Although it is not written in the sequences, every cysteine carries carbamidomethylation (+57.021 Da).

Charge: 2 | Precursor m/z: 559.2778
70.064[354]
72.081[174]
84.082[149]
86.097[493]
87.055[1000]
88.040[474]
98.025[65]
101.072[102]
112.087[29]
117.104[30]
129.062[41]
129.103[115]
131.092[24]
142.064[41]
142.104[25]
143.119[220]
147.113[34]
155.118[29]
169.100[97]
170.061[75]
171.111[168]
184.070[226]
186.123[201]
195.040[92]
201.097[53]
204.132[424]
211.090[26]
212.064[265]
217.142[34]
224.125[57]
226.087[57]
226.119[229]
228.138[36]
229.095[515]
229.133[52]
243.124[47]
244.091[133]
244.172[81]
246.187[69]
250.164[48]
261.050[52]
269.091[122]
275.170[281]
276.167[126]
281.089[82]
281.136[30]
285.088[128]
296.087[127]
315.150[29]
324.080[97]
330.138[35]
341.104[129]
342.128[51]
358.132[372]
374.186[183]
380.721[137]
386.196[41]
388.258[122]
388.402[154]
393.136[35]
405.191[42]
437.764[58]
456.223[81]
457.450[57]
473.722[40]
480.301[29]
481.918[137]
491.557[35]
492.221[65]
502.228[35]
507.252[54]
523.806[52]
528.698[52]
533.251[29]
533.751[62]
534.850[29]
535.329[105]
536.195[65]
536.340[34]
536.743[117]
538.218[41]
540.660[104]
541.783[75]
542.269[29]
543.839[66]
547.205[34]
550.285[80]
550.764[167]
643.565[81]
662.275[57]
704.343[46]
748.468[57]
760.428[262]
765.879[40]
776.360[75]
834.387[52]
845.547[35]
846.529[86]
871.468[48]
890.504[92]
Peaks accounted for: 147.113 -> y1 +K, 204.132 -> y2 +G, 275.170 -> y3 +A, 388.258 -> y4 +L, 535.329 -> y5 +F, 760.428 -> y7 +PQ, 380.721 -> y7 2+, 229.095 -> b2 +NN, 358.132 -> b3 +E, 129.103 -> y1-H2O, 186.123 -> y2-H2O, 871.468 -> y8-H2O, 212.064 -> b2-NH3, 341.104 -> b3-NH3, 87.055 -> a1, 201.097 -> a2, 330.138 -> a3, 550.285 -> parent-H2O 2+, 550.764 -> parent-NH3 2+, 226.119 -> int. PQ, 244.091 -> int. NE, 502.228 -> int. EPQF, 70.064 -> P immonium, 84.082 -> K-NH3 immonium, 86.097 -> L/I immonium, 101.072 -> Q immonium
Interpretation: NNEPQFLAGK
P(correct): 99%
Next best: nothing close
Calculated mass: 1116.5564 Da
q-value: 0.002
Neutral mass: 1116.541 Da

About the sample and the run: The sample analysed here came from Brassica oleracea var. italica. Recorded for this sample: material: seedlings. Protease: trypsin. Fragmentation was carried out by HCD, with 6550 iFunnel Q-TOF LC/MS as the instrument.